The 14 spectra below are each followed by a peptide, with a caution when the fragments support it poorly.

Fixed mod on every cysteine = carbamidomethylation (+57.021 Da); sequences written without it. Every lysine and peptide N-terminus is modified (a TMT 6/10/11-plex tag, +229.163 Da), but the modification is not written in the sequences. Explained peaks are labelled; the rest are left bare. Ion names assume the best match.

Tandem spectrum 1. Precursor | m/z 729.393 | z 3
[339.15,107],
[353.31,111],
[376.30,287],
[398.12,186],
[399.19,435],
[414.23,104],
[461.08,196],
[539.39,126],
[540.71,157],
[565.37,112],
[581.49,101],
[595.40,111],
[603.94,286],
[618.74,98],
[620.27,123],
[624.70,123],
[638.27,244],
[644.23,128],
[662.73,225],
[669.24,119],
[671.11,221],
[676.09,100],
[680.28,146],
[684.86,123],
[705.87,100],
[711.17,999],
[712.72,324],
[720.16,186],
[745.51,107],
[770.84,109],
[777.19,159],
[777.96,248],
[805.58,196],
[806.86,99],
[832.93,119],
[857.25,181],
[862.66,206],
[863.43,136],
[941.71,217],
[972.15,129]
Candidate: unassigned

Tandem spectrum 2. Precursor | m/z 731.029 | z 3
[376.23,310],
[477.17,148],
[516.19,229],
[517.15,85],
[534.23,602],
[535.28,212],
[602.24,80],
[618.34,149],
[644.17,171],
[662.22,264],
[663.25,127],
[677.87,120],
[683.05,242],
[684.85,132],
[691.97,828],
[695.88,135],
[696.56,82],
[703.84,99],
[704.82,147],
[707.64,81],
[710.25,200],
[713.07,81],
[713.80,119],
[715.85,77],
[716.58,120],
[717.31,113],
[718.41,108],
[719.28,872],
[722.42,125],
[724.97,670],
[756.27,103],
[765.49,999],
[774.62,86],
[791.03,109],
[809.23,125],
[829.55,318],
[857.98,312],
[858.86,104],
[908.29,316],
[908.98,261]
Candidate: unidentified

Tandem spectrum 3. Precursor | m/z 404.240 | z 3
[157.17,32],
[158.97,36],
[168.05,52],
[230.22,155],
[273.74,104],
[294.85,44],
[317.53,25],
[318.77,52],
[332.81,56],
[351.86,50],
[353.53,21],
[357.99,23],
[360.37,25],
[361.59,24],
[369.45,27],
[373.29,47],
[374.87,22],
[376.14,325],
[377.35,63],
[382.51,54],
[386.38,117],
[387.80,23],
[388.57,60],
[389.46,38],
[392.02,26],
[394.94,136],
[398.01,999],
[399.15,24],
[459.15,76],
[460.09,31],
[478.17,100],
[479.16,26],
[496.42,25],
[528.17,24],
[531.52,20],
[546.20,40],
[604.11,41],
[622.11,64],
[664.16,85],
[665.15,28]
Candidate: unidentified

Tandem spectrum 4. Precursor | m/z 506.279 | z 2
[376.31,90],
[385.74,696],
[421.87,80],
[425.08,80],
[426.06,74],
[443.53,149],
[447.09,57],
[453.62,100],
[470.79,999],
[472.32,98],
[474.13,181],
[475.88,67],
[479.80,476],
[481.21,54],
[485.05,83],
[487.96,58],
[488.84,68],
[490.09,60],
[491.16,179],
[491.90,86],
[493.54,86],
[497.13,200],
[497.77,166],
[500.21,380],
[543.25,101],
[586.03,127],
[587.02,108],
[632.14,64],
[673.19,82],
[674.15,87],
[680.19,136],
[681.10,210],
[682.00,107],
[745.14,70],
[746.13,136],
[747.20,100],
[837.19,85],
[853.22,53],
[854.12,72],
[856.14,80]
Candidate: unknown

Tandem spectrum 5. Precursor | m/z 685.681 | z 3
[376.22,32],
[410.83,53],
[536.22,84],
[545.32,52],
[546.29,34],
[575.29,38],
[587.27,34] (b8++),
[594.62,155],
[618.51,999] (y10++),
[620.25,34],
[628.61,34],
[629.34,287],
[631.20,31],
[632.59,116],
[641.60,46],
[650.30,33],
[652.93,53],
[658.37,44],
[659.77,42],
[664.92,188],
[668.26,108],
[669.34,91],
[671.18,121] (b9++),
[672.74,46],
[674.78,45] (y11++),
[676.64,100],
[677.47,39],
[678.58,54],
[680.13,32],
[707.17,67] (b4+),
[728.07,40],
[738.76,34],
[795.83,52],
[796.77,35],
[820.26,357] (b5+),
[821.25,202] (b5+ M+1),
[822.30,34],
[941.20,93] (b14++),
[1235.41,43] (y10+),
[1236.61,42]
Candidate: GFCLIPQQS[Phospho]INEAIR
Probability correct: 0.60
Lower-ranked matches: nothing close

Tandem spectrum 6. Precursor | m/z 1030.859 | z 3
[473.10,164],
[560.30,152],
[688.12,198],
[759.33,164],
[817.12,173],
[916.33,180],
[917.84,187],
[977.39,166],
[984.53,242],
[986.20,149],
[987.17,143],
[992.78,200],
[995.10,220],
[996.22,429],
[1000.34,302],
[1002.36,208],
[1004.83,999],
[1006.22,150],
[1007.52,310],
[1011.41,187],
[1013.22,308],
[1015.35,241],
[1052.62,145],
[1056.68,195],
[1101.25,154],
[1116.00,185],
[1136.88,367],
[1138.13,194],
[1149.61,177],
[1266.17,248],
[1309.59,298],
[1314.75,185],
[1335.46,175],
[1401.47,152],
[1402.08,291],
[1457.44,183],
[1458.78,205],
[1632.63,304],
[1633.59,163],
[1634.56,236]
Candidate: no confident match

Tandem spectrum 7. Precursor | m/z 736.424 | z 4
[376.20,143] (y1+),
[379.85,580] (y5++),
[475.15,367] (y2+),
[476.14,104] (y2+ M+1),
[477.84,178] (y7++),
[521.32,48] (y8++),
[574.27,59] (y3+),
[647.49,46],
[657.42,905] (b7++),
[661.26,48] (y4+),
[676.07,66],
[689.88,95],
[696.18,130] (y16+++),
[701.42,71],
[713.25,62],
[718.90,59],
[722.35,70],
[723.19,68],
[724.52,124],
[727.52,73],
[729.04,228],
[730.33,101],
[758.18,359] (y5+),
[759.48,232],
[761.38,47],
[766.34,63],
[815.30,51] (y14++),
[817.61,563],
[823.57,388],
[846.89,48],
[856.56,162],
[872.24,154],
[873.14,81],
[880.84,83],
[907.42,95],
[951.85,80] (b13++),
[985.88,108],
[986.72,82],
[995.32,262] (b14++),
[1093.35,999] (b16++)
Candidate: QQS[Phospho]FGVKPPPSPLSPVPSVVK
Probability correct: 0.85
Lower-ranked matches: QQSFGVKPPPS[Phospho]PLSPVPSVVK (0.10)
Species: Mus musculus

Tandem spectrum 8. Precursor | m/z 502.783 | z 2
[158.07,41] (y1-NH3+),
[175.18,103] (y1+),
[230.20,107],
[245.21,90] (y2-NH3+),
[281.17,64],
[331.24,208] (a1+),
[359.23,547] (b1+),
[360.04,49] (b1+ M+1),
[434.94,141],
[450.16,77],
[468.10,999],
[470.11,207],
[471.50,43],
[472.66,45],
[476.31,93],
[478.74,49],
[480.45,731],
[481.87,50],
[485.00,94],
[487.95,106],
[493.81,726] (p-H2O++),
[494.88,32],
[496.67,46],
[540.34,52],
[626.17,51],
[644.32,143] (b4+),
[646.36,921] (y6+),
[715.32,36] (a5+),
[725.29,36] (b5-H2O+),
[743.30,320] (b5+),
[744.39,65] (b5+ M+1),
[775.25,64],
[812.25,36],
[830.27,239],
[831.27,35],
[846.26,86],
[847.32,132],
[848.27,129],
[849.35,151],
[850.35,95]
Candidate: EPSTVSR
Probability correct: 0.55
Lower-ranked matches: nothing close

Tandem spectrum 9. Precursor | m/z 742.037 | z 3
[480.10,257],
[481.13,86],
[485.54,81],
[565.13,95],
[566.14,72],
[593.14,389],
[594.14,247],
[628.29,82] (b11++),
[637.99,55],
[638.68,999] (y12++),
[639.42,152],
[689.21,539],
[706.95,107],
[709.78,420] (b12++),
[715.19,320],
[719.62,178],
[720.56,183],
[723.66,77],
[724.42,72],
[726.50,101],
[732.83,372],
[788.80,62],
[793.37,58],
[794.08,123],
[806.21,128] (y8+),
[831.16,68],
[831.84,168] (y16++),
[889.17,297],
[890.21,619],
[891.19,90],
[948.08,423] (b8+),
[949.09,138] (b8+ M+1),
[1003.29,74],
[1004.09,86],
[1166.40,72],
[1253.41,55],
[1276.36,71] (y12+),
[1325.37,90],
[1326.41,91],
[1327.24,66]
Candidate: SSASVTGEPPLYPTGSDSSR
Probability correct: 0.30
Lower-ranked matches: nothing close

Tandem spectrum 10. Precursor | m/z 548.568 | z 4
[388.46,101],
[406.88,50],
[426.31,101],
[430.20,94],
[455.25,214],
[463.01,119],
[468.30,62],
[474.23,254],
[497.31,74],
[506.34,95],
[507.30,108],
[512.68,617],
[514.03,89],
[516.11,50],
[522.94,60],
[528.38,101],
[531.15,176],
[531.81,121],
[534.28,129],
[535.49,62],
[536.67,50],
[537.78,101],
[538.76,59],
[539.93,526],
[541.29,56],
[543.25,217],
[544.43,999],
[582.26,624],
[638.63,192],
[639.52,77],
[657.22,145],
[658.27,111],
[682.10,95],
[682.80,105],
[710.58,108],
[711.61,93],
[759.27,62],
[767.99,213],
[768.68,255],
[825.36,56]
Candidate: unidentified

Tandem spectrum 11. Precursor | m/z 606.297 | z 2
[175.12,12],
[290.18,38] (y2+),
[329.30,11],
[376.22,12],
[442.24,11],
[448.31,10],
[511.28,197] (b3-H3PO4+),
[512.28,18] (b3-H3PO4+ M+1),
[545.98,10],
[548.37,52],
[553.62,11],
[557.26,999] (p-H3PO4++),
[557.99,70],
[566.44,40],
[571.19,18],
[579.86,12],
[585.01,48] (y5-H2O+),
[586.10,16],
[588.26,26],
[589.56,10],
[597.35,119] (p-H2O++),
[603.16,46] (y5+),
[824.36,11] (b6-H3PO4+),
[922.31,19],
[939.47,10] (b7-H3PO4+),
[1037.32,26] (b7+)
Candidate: VIS[Phospho]PSEDR
Probability correct: 0.90
Lower-ranked matches: nothing close
Species: Mus musculus

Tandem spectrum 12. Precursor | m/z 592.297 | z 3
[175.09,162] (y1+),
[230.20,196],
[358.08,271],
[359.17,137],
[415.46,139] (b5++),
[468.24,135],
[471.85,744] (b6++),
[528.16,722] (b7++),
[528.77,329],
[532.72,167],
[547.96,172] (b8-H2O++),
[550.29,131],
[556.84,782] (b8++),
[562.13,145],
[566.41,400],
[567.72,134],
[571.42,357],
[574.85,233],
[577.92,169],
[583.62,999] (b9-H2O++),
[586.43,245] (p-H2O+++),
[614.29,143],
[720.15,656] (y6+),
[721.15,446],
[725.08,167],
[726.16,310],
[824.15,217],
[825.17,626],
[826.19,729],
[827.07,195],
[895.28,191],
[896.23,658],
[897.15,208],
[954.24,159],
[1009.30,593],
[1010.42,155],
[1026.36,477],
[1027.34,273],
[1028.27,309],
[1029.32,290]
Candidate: CQPVDLLGAQECR
Probability correct: 0.60
Lower-ranked matches: nothing close

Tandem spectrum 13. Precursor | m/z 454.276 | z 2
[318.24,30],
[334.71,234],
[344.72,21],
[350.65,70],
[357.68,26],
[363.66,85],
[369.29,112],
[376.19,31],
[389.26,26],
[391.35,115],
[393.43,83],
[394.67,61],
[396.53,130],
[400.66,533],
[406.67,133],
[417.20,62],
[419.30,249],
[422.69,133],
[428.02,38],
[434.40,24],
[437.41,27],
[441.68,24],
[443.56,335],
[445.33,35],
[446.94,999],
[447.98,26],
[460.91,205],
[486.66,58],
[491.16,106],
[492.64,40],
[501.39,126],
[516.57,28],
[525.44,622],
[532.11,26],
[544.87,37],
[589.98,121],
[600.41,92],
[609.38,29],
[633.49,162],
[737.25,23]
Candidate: unidentified

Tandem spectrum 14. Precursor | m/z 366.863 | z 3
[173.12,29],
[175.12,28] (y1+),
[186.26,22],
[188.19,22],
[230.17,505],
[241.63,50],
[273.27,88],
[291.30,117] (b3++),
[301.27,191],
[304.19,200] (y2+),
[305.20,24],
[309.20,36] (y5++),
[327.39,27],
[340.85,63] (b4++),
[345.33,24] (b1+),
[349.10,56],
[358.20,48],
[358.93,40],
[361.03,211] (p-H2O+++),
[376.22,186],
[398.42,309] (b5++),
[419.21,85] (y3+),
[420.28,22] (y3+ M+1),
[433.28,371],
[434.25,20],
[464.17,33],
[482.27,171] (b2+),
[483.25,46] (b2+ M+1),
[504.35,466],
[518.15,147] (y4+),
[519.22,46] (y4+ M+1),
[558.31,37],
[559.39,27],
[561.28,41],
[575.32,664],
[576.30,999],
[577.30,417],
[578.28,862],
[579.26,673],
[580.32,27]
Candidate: DHVVDER
Probability correct: 0.80
Lower-ranked matches: nothing close

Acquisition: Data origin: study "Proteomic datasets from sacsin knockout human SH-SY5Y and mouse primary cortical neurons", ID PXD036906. The sample was obtained from Mus musculus. Digestion of the proteins employed trypsin. Peptide fragmentation: CID. MS2 resolution: low (0.5 m/z tolerance).